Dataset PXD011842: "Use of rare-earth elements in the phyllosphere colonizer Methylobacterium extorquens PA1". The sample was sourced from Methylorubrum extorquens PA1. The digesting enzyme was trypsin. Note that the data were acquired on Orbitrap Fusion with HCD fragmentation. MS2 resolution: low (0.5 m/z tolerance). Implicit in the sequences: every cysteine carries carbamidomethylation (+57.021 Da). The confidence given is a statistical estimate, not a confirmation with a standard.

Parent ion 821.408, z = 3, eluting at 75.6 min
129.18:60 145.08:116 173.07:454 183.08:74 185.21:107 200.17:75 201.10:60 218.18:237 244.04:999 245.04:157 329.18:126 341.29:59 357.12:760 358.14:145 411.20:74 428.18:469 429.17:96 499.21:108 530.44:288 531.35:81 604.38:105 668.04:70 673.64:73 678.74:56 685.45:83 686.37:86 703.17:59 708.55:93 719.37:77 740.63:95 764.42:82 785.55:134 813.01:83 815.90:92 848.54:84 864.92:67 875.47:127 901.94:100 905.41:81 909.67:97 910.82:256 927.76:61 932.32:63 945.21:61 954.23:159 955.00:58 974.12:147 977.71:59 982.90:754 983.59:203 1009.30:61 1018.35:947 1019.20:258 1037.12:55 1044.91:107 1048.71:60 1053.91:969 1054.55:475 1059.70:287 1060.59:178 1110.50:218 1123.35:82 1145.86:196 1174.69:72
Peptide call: (carb)-EALAAGSAAFDKLDPDKDGTLDAK (confidence 90%)
Modifications: carbamylation on the N-terminus
Calculated monoisotopic mass: 2461.1973 Da
Intensity explained: 73%
Neutral mass: 2461.202 Da
Order taken from the database: K12-L13, P15-K17, G19-D22, A23-K24
Fragment ions:
129.18 → y1-H2O
145.08 → a1
173.07 → b1
200.17 → y2-H2O
218.18 → y2
244.04 → b2
329.18 → a3
357.12 → b3
358.14 → b3 isotope
428.18 → b4
429.17 → b4 isotope
499.21 → b5
530.44 → y10++ or y5-NH3
604.38 → y6
686.37 → a8
708.55 → y13++
719.37 → y7
740.63 → y22+++
764.42 → y23+++
785.55 → b9
910.82 → y17++
932.32 → b10
954.23 → y18++
982.90 → y19++
1018.35 → y20++
1053.91 → y21++
1059.70 → y10
1060.59 → y10 isotope
1110.50 → y22++
1123.35 → b22++
1145.86 → y23++
1174.69 → y11